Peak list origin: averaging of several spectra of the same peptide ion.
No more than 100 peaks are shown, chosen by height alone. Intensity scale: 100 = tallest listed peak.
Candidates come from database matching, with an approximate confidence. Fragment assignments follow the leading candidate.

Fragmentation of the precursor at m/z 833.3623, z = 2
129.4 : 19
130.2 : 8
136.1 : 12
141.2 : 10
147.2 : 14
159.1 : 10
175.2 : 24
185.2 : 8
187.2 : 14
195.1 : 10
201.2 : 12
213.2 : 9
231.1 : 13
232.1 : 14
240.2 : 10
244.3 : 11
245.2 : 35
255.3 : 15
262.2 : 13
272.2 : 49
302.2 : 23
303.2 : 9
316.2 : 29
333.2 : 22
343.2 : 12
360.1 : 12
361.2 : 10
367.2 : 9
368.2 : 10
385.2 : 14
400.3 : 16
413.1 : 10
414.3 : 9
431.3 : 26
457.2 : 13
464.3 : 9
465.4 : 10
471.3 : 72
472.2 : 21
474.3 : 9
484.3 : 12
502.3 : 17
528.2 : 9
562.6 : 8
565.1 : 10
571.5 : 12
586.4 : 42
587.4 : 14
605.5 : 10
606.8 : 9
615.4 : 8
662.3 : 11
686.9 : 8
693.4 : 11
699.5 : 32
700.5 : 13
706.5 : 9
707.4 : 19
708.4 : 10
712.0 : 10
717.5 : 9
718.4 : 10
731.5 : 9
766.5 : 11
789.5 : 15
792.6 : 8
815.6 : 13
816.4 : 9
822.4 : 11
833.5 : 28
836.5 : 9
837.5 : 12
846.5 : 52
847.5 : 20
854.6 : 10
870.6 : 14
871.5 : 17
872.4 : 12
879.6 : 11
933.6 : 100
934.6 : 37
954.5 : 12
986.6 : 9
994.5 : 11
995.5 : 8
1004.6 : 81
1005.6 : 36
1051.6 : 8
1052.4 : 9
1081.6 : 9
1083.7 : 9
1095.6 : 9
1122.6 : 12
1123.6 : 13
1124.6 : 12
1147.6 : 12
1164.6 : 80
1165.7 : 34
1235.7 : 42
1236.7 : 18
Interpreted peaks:
159.1 a2
175.2 y1
187.2 b2
272.2 y2
302.2 b3
400.3 y3
413.1 b4-H2O
431.3 b4
471.3 y4
472.2 y4 13C
474.3 a5
484.3 b5-H2O
502.3 b5
586.4 y5
587.4 y5 13C
662.3 b6
699.5 y6
700.5 y6 13C
846.5 y7
847.5 y7 13C
933.6 y8
934.6 y8 13C
1004.6 y9
1005.6 y9 13C
1164.6 y10
1165.7 y10 13C
1235.7 y11
1236.7 y11 13C
Interpretation: ADDEAC(cam)ASFLDAQPR - firm
Mods: carbamidomethylation on C6 | Cleavages seen: 13 of 14 | Order not fixed by the main ion series: A1-D2

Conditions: Organism of origin: Zea mays. Ions fragmented via HCD. Fragment tolerance: 0.5 m/z.